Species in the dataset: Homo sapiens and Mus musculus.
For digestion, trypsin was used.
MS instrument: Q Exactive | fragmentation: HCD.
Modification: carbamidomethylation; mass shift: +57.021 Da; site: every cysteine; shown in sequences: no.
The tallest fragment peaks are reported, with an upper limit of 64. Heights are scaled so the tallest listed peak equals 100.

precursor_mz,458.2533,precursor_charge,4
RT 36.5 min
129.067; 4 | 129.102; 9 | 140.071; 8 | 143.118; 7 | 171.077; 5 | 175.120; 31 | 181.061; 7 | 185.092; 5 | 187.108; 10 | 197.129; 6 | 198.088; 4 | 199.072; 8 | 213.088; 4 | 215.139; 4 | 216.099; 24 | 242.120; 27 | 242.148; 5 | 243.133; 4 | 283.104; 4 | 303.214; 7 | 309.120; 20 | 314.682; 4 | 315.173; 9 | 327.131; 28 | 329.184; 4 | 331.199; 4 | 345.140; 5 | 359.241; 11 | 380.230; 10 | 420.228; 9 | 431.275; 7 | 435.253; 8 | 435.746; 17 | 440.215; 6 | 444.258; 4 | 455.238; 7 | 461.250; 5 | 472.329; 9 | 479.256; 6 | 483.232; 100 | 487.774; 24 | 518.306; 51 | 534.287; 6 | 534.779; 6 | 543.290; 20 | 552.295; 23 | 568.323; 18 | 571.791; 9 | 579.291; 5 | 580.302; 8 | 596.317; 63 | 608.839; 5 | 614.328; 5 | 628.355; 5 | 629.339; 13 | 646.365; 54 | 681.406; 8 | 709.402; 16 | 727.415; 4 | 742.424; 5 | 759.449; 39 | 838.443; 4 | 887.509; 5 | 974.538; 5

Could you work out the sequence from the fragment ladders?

Neutral precursor mass: 1828.984 Da, from m/z 458.2533 at charge 4+.

Stepping through the y ions from the C-terminus, beginning from water plus a proton (19.018):
y1 175.120: +156.102 = R
y2 303.214: +128.094 = K
y3 431.275: +128.061 = Q
y4 518.306: +87.031 = S
y5 646.365: +128.059 = Q
y6 759.449: +113.084 = L/I
y7 887.509: +128.060 = Q
y8 974.538: +87.029 = S
Subtract the last y ion from the whole peptide (MH+): 855.45 = an unread stretch

b series, N-terminal residue first, counted from a proton (1.007):
b? 345.140: +344.133 = an unread stretch
b? 614.328: +269.188 = a gap that could be L/I + R
b? 727.415: +113.087 = L/I

b 727.415 plus y 974.538 differs from the neutral mass plus two protons by 129.05 = E

These singly charged ions give only part of the sequence: [344.133][269.188]LESQLQSQKR. Read L as L or I.

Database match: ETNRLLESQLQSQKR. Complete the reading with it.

The gap of 344.133 is ETN, calculated 344.133.
The gap of 269.188 is RL, calculated 269.185.
Peptide mass: 1828.976 Da (calculated).

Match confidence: 99%
What each peak is:
483.23 → b4-H2O
596.32 → b5-H2O
646.37 → y5
518.31 → y4
759.45 → y6
175.12 → y1
327.13 → b3-H2O
242.12 → b4-H2O²⁺
487.77 → y8²⁺
216.10 → TN internal
552.30 → y9²⁺
543.29 → y9-H2O²⁺
435.75 → y7-NH3²⁺
709.40 → b6-H2O
629.34 → y5-NH3
380.23 → y6²⁺
315.17 → y5-NH3²⁺
435.25 → y7-H2O²⁺
431.28 → y3
303.21 → y2
479.26 → y8-NH3²⁺
614.33 → b5
887.51 → y7
345.14 → b3
608.84 → y10²⁺
742.42 → y6-NH3
974.54 → y8
628.36 → y5-H2O
242.15 → QL internal
198.09 → TN-H2O internal
213.09 → b2-H2O
243.13 → LE internal
215.14 → LE-CO internal
444.26 → y7²⁺
727.42 → b6
838.44 → b7-H2O
314.68 → y5-H2O²⁺
329.18 → SQL internal